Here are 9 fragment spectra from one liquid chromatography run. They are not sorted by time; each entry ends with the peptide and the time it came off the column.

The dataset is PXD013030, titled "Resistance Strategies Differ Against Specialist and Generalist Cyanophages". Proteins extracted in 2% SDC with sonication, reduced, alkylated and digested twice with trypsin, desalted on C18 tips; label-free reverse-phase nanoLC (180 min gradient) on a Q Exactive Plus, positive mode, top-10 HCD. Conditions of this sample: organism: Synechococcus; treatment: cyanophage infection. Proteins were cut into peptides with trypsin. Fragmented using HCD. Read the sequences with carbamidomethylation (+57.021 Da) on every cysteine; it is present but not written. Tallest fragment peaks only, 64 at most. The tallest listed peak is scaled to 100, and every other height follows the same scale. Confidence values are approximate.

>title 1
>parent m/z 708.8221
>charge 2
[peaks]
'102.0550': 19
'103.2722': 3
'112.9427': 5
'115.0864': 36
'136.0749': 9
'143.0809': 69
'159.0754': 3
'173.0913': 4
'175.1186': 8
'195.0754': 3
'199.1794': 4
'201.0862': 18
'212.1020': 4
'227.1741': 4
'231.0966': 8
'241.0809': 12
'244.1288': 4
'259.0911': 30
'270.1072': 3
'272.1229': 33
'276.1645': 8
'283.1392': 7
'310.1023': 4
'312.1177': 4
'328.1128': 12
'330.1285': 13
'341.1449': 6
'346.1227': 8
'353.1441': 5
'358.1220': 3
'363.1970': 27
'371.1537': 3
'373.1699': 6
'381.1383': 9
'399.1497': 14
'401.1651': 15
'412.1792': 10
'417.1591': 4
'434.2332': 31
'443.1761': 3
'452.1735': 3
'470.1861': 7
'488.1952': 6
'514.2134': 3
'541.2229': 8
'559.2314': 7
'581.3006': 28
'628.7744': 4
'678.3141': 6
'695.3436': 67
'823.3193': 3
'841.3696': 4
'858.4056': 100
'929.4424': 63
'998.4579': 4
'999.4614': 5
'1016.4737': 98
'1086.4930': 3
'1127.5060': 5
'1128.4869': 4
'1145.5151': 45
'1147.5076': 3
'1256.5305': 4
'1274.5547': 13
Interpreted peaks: 858.4056 is y7, 1016.4737 is y9, 143.0809 is b2, 695.3436 is y6, 929.4424 is y8, 1145.5151 is y10, 115.0864 is a2, 272.1229 is b3, 434.2332 is y4, 259.0911 is int EE, 581.3006 is y5, 363.1970 is y3, 102.0550 is imm. E, 201.0862 is int AE, 401.1651 is b4, 330.1285 is int AEE, 1274.5547 is y11, 241.0809 is int EE-H2O, 328.1128 is int EES-H2O, 136.0749 is imm. Y, 231.0966 is int EE-CO, 175.1186 is y1, 276.1645 is y2, 346.1227 is int EES, 541.2229 is b6-H2O, 470.1861 is b5-H2O, 559.2314 is b6, 488.1952 is b5, 373.1699 is a4, 678.3141 is y6-NH3, 1127.5060 is y10-H2O, 628.7744 is y11-H2O++, 1128.4869 is y10-NH3, 173.0913 is int AE-CO, 998.4579 is y9-H2O, 417.1591 is int AEES, 244.1288 is a3, 312.1177 is int AEE-H2O, 159.0754 is int SA
Likeliest peptide: AAEESAYNFASTR
Certainty: 99%
RT: 117.6 min

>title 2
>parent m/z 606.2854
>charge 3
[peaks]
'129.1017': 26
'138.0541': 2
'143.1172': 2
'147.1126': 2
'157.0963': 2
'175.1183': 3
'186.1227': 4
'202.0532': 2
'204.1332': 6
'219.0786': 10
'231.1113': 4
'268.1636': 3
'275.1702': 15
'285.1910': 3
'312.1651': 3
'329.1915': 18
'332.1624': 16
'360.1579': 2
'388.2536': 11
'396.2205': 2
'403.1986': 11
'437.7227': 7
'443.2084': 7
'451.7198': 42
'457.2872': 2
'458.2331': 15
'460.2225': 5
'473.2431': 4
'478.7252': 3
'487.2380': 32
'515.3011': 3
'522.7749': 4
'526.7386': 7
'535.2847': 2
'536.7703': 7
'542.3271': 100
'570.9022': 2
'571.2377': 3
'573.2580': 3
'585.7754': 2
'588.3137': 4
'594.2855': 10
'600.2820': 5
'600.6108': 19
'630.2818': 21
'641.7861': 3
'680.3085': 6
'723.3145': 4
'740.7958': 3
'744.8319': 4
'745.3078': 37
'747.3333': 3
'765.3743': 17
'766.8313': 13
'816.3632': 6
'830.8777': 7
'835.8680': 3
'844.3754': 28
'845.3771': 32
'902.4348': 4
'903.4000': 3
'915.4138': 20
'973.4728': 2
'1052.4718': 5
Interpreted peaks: 451.7198 is b8++, 745.3078 is y7, 487.2380 is b9++, 844.3754 is y8, 129.1017 is int GV-CO, 630.2818 is y6, 915.4138 is y9, 600.6108 is prec-NH3+++, 329.1915 is y3, 765.3743 is b7, 458.2331 is y4, 766.8313 is y14++, 594.2855 is b11++, 443.2084 is b8-NH3++, 536.7703 is b10++, 526.7386 is y10++, 680.3085 is b13++, 816.3632 is y15++, 600.2820 is prec-H2O+++, 1052.4718 is y10, 902.4348 is b8, 744.8319 is b14++, 723.3145 is y13++, 186.1227 is b2, 478.7252 is b9-NH3++, 835.8680 is y16-H2O++, 641.7861 is y12++, 175.1183 is y1, 285.1910 is b3, 268.1636 is b3-NH3, 312.1651 is y3-NH3, 573.2580 is y5, 535.2847 is b5, 973.4728 is b9, 157.0963 is int GV, 585.7754 is b11-NH3++
Likeliest peptide: KGVSYTEHAVDGDEPGR
Certainty: 99%
RT: 78.0 min

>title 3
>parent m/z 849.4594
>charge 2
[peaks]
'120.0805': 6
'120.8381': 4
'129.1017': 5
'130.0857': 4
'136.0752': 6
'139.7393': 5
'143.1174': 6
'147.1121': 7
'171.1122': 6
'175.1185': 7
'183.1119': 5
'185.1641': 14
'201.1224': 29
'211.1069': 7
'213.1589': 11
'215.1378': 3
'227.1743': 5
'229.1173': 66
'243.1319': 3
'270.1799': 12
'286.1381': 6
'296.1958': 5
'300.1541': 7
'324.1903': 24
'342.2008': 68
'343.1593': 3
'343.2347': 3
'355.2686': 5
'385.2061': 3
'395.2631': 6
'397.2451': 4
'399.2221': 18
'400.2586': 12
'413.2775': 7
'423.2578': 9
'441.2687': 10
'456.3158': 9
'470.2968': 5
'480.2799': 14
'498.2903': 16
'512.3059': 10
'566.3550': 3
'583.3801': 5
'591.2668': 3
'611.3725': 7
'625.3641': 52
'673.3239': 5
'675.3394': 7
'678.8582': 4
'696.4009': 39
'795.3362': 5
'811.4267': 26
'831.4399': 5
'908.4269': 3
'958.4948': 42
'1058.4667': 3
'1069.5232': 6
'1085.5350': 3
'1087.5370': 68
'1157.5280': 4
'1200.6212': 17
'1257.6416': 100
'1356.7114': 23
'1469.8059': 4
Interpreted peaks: 1257.6416 is y12, 1087.5370 is y10, 342.2008 is b3, 229.1173 is b2, 625.3641 is y6, 958.4948 is y9, 696.4009 is y7, 201.1224 is a2, 811.4267 is y8, 324.1903 is b3-H2O, 1356.7114 is y13, 399.2221 is int VGIE, 1200.6212 is y11, 498.2903 is b5, 480.2799 is b5-H2O, 185.1641 is int VL-CO, 270.1799 is int LVG, 213.1589 is int VL, 441.2687 is b4, 423.2578 is b4-H2O, 211.1069 is b2-H2O, 300.1541 is int GIE, 611.3725 is b6, 413.2775 is a4, 147.1121 is y1, 120.0805 is imm. F, 171.1122 is int GI, 143.1174 is int GI-CO, 1069.5232 is y10-H2O, 470.2968 is a5, 129.1017 is y1-H2O, 583.3801 is a6, 1469.8059 is y14, 678.8582 is y13++, 130.0857 is y1-NH3, 243.1319 is int IE, 343.2347 is y3, 215.1378 is int IE-CO
Likeliest peptide: EVLVGIEFDAPQGPVK
Certainty: 99%
RT: 185.0 min

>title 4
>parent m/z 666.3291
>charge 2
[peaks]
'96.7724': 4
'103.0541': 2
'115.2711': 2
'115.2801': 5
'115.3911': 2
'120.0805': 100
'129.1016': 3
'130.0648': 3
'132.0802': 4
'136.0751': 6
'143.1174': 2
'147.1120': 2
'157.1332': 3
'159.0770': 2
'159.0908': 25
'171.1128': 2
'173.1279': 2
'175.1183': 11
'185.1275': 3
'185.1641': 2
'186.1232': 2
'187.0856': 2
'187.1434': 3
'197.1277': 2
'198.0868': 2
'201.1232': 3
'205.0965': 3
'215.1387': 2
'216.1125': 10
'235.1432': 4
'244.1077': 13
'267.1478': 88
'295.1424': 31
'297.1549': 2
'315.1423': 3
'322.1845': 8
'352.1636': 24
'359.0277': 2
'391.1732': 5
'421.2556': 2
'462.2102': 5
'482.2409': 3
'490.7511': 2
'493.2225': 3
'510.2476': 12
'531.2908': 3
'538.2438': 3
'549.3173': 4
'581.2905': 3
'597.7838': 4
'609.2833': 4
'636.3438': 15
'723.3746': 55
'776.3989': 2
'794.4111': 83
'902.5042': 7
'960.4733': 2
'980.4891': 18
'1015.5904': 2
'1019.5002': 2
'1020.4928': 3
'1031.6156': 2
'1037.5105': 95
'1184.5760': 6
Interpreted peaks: 120.0805 is imm. F, 1037.5105 is y9, 267.1478 is a2, 794.4111 is y7, 723.3746 is y6, 295.1424 is b2, 159.0908 is imm. W, 352.1636 is b3, 980.4891 is y8, 636.3438 is y5, 244.1077 is int GW, 510.2476 is a4, 175.1183 is y1, 216.1125 is int GW-CO, 322.1845 is y2, 1184.5760 is y10, 391.1732 is int FGW, 462.2102 is int FGWA, 549.3173 is y4, 609.2833 is b5, 482.2409 is y8-NH3++, 315.1423 is int GWA, 205.0965 is int FG, 1020.4928 is y9-NH3, 538.2438 is b4, 421.2556 is y3, 776.3989 is y7-H2O, 1019.5002 is y9-H2O, 490.7511 is y8++, 159.0770 is int AS
Likeliest peptide: FFGWASSQVFR
Certainty: 99%
RT: 198.3 min

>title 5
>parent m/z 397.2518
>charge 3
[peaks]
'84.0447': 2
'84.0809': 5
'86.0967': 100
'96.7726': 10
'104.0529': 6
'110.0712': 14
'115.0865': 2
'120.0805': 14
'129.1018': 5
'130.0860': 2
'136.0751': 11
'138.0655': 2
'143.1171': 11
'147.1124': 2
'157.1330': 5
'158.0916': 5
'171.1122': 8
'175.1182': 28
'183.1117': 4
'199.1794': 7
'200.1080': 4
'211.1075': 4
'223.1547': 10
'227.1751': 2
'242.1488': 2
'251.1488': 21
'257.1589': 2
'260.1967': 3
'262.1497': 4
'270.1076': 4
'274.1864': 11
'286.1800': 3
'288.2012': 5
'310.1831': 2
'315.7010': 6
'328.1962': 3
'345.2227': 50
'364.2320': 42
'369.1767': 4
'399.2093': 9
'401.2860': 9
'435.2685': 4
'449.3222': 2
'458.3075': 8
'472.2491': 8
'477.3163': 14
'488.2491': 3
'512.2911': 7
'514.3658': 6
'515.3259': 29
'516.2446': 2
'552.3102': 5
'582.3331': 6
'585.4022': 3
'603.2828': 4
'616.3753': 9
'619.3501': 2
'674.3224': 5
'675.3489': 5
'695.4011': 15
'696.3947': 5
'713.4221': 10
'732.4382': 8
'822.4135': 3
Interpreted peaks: 86.0967 is imm. L/I, 345.2227 is y3, 364.2320 is b3, 515.3259 is y5, 175.1182 is y1, 251.1488 is int LH, 110.0712 is imm. H, 477.3163 is b4, 274.1864 is y2, 143.1171 is int GL-CO, 223.1547 is int LH-CO, 713.4221 is y7, 616.3753 is y6, 458.3075 is y4, 171.1122 is int GL, 732.4382 is b7, 199.1794 is a2, 158.0916 is y1-NH3, 696.3947 is y7-NH3, 328.1962 is y3-NH3, 257.1589 is y2-NH3, 449.3222 is a4, 242.1488 is int GLA, 227.1751 is b2
Likeliest peptide: ILHIPTGLAVR
Certainty: 99%
RT: 151.8 min

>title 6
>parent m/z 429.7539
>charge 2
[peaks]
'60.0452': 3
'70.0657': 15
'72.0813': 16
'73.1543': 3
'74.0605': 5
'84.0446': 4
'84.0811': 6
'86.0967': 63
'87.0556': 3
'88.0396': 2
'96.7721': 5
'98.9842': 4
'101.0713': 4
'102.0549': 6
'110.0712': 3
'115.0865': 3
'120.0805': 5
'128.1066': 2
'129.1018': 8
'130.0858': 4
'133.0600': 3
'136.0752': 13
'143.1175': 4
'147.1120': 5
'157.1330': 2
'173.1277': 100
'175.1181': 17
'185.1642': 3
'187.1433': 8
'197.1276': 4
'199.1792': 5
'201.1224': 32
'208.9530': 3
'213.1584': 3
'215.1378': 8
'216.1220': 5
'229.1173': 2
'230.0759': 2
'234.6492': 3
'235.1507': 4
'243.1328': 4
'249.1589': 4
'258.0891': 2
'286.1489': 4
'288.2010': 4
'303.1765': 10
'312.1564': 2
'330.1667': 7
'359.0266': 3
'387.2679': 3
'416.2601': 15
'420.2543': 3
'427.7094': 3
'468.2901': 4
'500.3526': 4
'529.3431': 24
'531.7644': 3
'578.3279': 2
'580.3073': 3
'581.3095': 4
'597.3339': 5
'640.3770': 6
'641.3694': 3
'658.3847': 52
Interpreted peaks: 173.1277 is a2, 86.0967 is imm. L/I, 658.3847 is y5, 201.1224 is b2, 529.3431 is y4, 175.1181 is y1, 416.2601 is y3, 303.1765 is y2, 215.1378 is int LE-CO, 330.1667 is b3, 102.0549 is imm. E, 640.3770 is y5-H2O, 243.1328 is int LE, 286.1489 is y2-NH3, 101.0713 is imm. Q, 84.0446 is imm. E-H2O, 60.0452 is a1, 312.1564 is b3-H2O
Likeliest peptide: SLELLQR
Certainty: 99%
RT: 125.7 min

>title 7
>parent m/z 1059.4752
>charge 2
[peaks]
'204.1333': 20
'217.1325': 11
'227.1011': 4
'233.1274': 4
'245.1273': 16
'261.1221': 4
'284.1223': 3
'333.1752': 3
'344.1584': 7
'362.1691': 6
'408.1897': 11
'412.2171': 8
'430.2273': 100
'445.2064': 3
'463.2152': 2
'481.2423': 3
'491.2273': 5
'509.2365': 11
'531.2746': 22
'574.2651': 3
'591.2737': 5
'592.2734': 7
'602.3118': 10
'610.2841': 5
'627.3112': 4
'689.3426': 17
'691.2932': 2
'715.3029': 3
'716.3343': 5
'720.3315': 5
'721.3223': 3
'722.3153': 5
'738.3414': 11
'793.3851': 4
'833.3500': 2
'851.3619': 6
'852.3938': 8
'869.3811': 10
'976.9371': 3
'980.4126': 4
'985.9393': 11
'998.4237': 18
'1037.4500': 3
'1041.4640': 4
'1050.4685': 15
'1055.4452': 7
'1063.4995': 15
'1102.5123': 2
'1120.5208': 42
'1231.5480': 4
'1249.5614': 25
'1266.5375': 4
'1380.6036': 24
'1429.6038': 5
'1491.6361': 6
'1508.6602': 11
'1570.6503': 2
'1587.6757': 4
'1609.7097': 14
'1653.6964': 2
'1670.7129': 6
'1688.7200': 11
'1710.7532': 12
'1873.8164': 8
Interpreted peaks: 430.2273 is y4, 1120.5208 is y11, 1249.5614 is y12, 1380.6036 is y13, 531.2746 is y5, 204.1333 is y2, 998.4237 is b8, 689.3426 is y7, 245.1273 is b2, 1063.4995 is y10, 1050.4685 is prec-H2O++, 1609.7097 is y15, 1710.7532 is y16, 509.2365 is b4, 985.9393 is y18++, 1508.6602 is y14, 738.3414 is b6, 217.1325 is a2, 408.1897 is b3, 1688.7200 is b15, 602.3118 is y6, 869.3811 is b7, 1873.8164 is y17, 412.2171 is y4-H2O, 592.2734 is b5-H2O, 344.1584 is int PYT-H2O, 1055.4452 is b9, 362.1691 is int PYT, 1491.6361 is y14-NH3, 1670.7129 is b15-H2O, 610.2841 is b5, 720.3315 is b6-H2O, 591.2737 is int PYTTQ, 1429.6038 is b12, 491.2273 is b4-H2O, 722.3153 is int PYTTQM, 261.1221 is int PY, 1266.5375 is b11, 980.4126 is b8-H2O, 227.1011 is int PE, 1231.5480 is y12-H2O, 1587.6757 is b14, 233.1274 is int PY-CO, 481.2423 is a4, 284.1223 is int EGP, 333.1752 is y3, 721.3223 is b6-NH3, 976.9371 is y18-H2O++, 1102.5123 is y11-H2O, 463.2152 is int PYTT, 1570.6503 is b14-NH3
Likeliest peptide: FPYTTQMEGPNYSATPEGK
Certainty: 99%
RT: 144.6 min

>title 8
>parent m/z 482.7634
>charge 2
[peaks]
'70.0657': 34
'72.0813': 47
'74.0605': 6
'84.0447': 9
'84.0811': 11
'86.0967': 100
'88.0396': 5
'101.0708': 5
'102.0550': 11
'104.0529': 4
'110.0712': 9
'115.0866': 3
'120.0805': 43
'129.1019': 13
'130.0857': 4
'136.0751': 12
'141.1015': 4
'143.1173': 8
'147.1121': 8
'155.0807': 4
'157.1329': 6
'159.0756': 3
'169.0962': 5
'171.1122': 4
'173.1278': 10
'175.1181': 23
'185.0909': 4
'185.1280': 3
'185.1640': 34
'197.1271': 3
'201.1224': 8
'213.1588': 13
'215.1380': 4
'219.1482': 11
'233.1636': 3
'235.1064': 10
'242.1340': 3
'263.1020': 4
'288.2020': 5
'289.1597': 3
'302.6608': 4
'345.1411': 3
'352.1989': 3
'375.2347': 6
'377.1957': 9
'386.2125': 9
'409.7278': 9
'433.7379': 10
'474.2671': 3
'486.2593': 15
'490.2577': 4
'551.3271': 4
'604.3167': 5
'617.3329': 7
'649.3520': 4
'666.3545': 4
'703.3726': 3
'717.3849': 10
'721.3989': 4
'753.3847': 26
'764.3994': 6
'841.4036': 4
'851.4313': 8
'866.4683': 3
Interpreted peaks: 86.0967 is imm. L/I, 120.0805 is imm. F, 175.1181 is y1, 173.1278 is a2, 84.0447 is imm. Q-NH3, 201.1224 is b2, 851.4313 is y7, 617.3329 is y5, 764.3994 is y6, 101.0708 is imm. Q, 289.1597 is y2
Likeliest peptide: LSFSQLNR
Certainty: 95%
RT: 127.8 min

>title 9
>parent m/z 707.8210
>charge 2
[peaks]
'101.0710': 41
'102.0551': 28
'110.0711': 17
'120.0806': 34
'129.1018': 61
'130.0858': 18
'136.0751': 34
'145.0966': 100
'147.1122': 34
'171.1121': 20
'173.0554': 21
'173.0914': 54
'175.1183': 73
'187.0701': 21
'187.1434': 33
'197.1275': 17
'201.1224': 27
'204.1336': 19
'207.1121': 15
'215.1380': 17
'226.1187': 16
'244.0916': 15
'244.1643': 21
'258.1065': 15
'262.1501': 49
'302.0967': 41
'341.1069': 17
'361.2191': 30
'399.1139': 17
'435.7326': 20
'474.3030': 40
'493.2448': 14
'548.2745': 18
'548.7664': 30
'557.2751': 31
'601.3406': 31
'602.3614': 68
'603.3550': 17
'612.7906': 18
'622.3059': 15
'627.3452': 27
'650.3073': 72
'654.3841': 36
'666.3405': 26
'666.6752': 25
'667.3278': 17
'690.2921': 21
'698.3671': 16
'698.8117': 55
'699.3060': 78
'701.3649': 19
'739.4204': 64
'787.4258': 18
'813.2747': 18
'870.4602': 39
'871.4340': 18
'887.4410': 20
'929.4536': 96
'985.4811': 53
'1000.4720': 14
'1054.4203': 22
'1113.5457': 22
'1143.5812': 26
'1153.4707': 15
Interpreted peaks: 699.3060 is prec-NH3++, 175.1183 is y1, 650.3073 is y11++, 602.3614 is y5, 739.4204 is y6, 698.8117 is prec-H2O++, 985.4811 is y8, 262.1501 is y2, 302.0967 is b3, 101.0710 is imm. Q, 474.3030 is y4, 870.4602 is y7, 557.2751 is y9++, 361.2191 is y3, 548.7664 is y9-NH3++, 102.0551 is imm. E, 1054.4203 is b9, 1113.5457 is y9, 187.0701 is int GE, 173.0554 is b2, 435.7326 is y7++, 548.2745 is y9-H2O++, 813.2747 is b7, 612.7906 is y10-H2O++, 110.0711 is imm. H, 244.0916 is int QD, 258.1065 is int EQ, 493.2448 is y8++
Likeliest peptide: DGEQDMHQLVSR
Certainty: 99%
RT: 105.5 min